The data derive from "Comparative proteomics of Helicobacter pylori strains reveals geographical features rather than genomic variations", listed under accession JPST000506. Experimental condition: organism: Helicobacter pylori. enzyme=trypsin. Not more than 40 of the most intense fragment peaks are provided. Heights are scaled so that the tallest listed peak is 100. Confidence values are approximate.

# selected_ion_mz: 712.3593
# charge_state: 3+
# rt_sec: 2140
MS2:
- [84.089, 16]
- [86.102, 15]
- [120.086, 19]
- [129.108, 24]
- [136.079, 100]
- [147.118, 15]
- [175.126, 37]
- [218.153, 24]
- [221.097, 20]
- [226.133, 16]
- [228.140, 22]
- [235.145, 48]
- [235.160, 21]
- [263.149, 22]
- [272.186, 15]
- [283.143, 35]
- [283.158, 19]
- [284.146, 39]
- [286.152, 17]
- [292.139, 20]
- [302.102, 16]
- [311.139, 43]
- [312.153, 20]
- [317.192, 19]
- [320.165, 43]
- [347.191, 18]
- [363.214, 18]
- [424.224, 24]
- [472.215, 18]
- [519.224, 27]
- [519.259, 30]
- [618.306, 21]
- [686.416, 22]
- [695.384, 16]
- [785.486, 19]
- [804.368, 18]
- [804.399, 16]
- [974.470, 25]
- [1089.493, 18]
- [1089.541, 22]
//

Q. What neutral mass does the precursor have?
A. 2134.056 Da, found by subtracting 1.00728 from the m/z and multiplying the difference by 3.

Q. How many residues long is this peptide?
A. The peptide has 20 residues.

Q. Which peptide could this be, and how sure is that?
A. VYGAVVSQNKDGIWVGDEAK (prob. 0.95)

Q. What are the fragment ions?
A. imm. Y (136.079) | y1 (147.118) | y2 (218.153) | int GAV (228.140) | a2 (235.145) | b2 (263.149) | int GDE (302.102) | b3 (320.165) | y3 (347.191) | int DGIW (472.215) | y5 (519.224) | y6 (618.306) | b8 (804.399) | y9 (974.470) | y10 (1089.541)